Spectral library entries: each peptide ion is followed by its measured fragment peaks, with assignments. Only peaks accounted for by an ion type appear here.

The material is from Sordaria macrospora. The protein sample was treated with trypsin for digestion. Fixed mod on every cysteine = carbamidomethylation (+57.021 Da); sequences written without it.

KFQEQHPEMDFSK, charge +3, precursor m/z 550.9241
```text
120.08|27 "imm(F)"
129.10|100 "y1-H2O"
130.09|27 "y1-NH3"
147.11|34 "y1"
199.11|10 "int. PE-CO"
216.13|6 "y2-H2O"
227.10|14 "int. PE"
234.14|19 "y2"
258.11|4 "int. QE"
276.13|12 "int. FQ"
276.17|4 "b2"
381.21|24 "y3"
427.19|18 "y7(2+)"
473.17|21 "int. PEMD"
496.23|5 "y4"
620.24|5 "int. PEMDF"
627.28|30 "y5"
644.30|8 "b5-NH3"
661.33|10 "b5"
679.30|6 "y11-H2O(2+)"
679.79|8 "y11-NH3(2+)"
756.32|19 "y6"
761.84|13 "y12(2+)"
781.36|10 "b6-NH3"
798.39|31 "b6"
835.36|6 "y7-H2O"
853.38|82 "y7"
972.43|6 "y8-H2O"
990.43|9 "y8"
1247.52|8 "y10"
1270.56|17 "b10"
```
Posterior probability: 99%

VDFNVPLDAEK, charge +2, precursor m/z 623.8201
```text
86.10|1 "imm(L/I)"
87.06|1 "imm(N)"
120.08|32 "imm(F)"
129.10|3 "y1-H2O"
147.11|3 "y1"
183.15|1 "int. PL-CO"
186.12|3 "int. NV-CO"
187.11|10 "a2"
211.14|1 "int. PL"
214.12|3 "int. NV"
215.10|16 "b2"
234.12|2 "int. FN-CO"
235.11|4 "int. DF-CO"
258.15|1 "y2-H2O"
262.12|22 "int. FN"
263.10|3 "int. DF"
326.17|7 "int. PLD"
336.68|2 "y6(2+)"
347.19|7 "y3"
361.19|3 "int. FNV"
362.17|3 "b3"
377.15|8 "int. DFN"
397.21|8 "int. PLDA"
448.22|3 "a4"
458.20|2 "b4-H2O"
459.19|4 "b4-NH3"
462.22|10 "y4"
476.21|10 "b4"
526.25|11 "int. PLDAE"
654.34|4 "y6-H2O"
672.36|100 "y6"
771.42|15 "y7"
868.44|1 "y8-NH3"
885.47|13 "y8"
1032.55|10 "y9"
1130.54|1 "y10-NH3"
1147.55|5 "y10"
```
Posterior probability: 99%